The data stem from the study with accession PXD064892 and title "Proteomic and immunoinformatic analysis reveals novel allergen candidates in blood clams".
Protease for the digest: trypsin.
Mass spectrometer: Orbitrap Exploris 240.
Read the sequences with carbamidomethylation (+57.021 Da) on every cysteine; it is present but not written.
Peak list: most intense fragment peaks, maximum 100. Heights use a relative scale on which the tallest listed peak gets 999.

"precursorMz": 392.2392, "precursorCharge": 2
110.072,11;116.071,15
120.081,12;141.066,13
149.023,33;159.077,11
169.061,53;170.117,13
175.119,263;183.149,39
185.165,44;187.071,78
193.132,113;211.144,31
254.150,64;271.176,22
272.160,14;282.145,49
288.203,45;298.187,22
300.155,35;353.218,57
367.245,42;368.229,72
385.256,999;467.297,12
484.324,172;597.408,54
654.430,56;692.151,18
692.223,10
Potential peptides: no confident match
Observed mass: 782.464 Da